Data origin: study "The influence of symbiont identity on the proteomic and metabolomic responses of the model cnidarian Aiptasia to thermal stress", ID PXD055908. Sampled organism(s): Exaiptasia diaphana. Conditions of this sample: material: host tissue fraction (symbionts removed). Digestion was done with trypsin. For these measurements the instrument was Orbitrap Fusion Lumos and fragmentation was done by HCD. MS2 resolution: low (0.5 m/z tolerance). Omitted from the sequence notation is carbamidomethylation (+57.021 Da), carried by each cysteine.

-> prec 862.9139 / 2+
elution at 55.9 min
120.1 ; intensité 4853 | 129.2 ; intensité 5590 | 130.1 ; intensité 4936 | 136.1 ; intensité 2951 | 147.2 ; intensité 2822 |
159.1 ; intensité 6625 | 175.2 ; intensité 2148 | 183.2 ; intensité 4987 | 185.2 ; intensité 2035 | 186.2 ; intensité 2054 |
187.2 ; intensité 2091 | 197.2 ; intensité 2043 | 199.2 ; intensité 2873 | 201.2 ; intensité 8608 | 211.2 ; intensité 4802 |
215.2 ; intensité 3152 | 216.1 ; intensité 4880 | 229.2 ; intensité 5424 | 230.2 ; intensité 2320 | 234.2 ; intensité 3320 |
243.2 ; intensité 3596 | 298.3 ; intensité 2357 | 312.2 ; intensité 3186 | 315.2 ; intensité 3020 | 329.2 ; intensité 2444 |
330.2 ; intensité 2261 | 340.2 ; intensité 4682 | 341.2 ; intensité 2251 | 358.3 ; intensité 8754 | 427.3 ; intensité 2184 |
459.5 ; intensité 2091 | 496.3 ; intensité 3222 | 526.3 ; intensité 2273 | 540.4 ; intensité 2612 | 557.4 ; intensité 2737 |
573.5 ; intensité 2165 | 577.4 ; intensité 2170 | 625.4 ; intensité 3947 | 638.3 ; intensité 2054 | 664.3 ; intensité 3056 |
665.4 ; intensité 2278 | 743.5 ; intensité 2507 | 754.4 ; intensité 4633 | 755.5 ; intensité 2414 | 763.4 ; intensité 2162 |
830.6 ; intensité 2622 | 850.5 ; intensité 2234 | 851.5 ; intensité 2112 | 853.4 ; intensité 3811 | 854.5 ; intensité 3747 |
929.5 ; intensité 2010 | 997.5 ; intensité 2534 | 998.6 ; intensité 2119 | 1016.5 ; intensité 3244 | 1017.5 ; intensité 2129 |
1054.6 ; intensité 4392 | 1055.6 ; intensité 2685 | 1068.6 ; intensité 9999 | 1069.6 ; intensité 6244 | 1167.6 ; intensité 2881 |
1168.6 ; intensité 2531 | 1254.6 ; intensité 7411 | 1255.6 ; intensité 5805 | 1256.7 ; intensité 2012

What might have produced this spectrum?
1. EVEISVSQVEEFDSK, probability 99%

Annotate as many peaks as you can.
120.1 imm. F, 129.2 y1-H2O, 147.2 y1, 201.2 a2, 211.2 b2-H2O, 229.2 b2, 234.2 y2, 340.2 b3-H2O, 358.3 b3, 427.3 y7++, 496.3 y4, 540.4 b5-H2O, 625.4 y5, 754.4 y6, 755.5 y6 isotope, 853.4 y7, 1068.6 y9, 1069.6 y9 isotope, 1167.6 y10, 1168.6 y10 isotope, 1254.6 y11, 1255.6 y11 isotope